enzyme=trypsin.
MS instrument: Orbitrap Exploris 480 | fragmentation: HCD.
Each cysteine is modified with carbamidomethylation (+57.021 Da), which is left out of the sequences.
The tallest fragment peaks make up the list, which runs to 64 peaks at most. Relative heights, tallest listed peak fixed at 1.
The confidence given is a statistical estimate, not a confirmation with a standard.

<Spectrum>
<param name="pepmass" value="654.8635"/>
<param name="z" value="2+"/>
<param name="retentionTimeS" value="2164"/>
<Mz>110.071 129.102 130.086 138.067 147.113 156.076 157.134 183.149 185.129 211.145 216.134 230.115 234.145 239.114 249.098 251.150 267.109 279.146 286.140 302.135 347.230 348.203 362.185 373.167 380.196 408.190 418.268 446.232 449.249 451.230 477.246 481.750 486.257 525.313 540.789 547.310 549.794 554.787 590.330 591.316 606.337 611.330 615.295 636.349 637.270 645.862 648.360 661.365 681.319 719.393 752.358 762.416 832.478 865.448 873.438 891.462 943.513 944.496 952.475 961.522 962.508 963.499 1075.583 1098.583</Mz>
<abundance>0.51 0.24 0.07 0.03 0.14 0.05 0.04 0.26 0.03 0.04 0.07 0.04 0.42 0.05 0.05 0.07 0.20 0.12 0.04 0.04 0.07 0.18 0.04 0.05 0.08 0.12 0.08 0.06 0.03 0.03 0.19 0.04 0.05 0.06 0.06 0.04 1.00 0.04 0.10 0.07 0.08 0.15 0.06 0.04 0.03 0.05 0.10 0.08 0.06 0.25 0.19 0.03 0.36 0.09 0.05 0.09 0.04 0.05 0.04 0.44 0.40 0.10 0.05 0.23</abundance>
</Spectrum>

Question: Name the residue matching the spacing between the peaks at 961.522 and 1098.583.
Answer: The residue mass of histidine (H) is 137.059, which matches the gap of 137.061.

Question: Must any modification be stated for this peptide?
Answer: No, there is none to report.

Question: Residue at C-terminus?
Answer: That is lysine (K).

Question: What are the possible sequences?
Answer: PIHEIATEAISK 0.90 / PIHEITAEAISK 0.10
More than one peptide fits the precursor and some of the fragments.

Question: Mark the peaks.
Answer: 110.071 is imm(H) | 129.102 is y1-H2O | 130.086 is y1-NH3 | 147.113 is y1 | 157.134 is internal IA-CO | 183.149 is a2 | 185.129 is internal IA | 211.145 is b2 | 216.134 is y2-H2O | 234.145 is y2 | 239.114 is internal HE-CO | 249.098 is internal HE-H2O | 251.150 is internal IH | 267.109 is internal HE | 302.135 is internal ATE | 347.230 is y3 | 348.203 is b3 | 362.185 is internal IHE-H2O | 380.196 is internal IHE | 418.268 is y4 | 446.232 is b8(2+) | 449.249 is a4 | 451.230 is internal HEIA | 477.246 is b4 | 481.750 is b9(2+) | 540.789 is y10-H2O(2+) | 547.310 is y5 | 549.794 is y10(2+) | 590.330 is b5 | 606.337 is y11(2+) | 645.862 is parent-H2O(2+) | 648.360 is y6 | 661.365 is b6 | 719.393 is y7 | 762.416 is b7 | 832.478 is y8 | 873.438 is b8-H2O | 891.462 is b8 | 943.513 is y9-H2O | 944.496 is b9-H2O | 961.522 is y9 | 962.508 is b9 | 1075.583 is b10 | 1098.583 is y10